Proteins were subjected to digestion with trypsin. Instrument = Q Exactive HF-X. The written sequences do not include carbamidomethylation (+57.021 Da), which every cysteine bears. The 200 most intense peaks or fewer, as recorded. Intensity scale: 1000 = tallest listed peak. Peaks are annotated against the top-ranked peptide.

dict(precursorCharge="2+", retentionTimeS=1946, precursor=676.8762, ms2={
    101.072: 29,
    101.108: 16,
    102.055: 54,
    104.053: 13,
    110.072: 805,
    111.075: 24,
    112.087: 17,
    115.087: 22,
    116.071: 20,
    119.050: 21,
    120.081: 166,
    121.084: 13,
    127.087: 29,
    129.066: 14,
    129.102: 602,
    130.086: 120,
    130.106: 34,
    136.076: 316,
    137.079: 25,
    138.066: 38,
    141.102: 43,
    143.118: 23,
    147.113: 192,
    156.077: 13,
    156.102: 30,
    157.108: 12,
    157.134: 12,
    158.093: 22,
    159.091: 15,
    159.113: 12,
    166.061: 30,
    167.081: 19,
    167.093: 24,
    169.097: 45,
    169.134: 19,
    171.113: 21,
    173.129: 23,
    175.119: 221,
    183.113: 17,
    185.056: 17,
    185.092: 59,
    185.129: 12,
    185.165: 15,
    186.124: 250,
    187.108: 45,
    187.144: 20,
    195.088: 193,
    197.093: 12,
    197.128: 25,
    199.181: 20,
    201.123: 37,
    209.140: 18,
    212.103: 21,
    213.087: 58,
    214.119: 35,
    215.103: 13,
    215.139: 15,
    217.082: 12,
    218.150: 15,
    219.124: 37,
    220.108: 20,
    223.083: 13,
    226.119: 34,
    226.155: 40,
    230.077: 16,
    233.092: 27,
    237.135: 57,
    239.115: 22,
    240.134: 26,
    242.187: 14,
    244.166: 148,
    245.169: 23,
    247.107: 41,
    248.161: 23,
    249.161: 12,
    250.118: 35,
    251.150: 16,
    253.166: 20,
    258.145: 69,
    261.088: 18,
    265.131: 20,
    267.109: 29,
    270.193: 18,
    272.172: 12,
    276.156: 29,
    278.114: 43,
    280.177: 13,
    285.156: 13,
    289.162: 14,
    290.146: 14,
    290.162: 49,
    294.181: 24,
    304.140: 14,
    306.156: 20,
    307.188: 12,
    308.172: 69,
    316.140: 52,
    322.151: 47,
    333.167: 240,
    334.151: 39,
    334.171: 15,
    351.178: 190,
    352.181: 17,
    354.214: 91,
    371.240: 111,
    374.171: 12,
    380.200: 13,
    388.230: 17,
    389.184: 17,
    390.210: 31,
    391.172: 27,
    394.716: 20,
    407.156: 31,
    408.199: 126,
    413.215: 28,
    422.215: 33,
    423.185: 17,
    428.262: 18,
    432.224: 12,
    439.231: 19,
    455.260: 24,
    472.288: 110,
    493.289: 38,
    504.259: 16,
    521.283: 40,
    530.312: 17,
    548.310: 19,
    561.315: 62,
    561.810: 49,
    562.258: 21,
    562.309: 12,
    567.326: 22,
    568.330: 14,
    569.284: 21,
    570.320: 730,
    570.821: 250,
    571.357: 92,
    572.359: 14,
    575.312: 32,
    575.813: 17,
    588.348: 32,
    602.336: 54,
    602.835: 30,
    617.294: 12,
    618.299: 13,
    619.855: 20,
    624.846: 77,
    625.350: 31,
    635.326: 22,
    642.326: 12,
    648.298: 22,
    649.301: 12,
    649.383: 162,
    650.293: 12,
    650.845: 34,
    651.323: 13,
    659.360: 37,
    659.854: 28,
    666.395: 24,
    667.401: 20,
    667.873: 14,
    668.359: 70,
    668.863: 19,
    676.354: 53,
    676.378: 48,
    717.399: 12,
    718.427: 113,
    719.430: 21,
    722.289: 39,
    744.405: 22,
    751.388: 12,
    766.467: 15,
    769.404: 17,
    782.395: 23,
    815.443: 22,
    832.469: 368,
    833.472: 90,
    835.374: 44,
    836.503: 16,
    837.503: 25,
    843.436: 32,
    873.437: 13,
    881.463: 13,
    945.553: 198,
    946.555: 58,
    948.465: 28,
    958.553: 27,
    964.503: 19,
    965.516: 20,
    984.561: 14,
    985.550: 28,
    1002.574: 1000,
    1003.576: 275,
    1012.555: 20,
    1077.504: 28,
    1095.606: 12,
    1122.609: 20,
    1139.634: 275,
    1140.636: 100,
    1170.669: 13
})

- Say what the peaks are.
  110.07 immonium H, 111.08 immonium H isotope, 112.09 immonium R-NH3, 120.08 immonium F, 121.08 immonium F isotope, 143.12 internal-GI-CO, 157.11 y1-H2O+, 158.09 y1-NH3+, 167.09 internal-HG-CO, 169.13 internal-PV-CO, 171.11 internal-GI, 173.13 internal-VT-CO, 175.12 y1+, 183.11 internal-VT-H2O, 186.12 a2+, 195.09 internal-HG, 197.09 b2-NH3+, 197.13 internal-PV, 201.12 internal-VT, 209.14 internal-VH-CO, 214.12 b2+, 237.14 internal-VH, 285.16 internal-GIN, 308.17 internal-HGI, 333.17 b3-H2O+, 334.15 b3-NH3+, 334.17 b3-H2O+ isotope, 351.18 b3+, 352.18 b3+ isotope, 354.21 y3-NH3+, 371.24 y3+, 391.17 b4-NH3+, 408.20 b4+, 422.22 internal-HGIN, 432.22 internal-GINF, 455.26 y4-NH3+, 472.29 y4+, 493.29 a5+, 504.26 b5-NH3+, 521.28 b5+, 561.32 y10-H2O++, 570.32 y10++, 570.82 y10++ isotope, 571.36 y5+, 572.36 y5+ isotope, 618.30 b6-NH3+, 619.86 y11++, 635.33 b6+, 667.87 precursor-H2O++, 668.36 precursor-NH3++, 668.86 precursor-NH3++ isotope, 718.43 y6+, 719.43 y6+ isotope, 782.40 b7+, 815.44 y7-NH3+, 832.47 y7+, 833.47 y7+ isotope, 881.46 b8+, 945.55 y8+, 946.56 y8+ isotope, 964.50 b9-H2O+, 984.56 y9-H2O+, 985.55 y9-NH3+, 1002.57 y9+, 1003.58 y9+ isotope, 1122.61 y10-NH3+, 1139.63 y10+, 1140.64 y10+ isotope

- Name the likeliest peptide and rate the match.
  - NVHGINFVTPVR	0.99
Looks chimeric with: NYELLCGDNTR (2+, m/z 677.81): 278.11 b2+, 390.21 y3+, 407.16 b3+, 562.26 y5+, 722.29 y6+, 835.37 y7+, 1077.50 y9+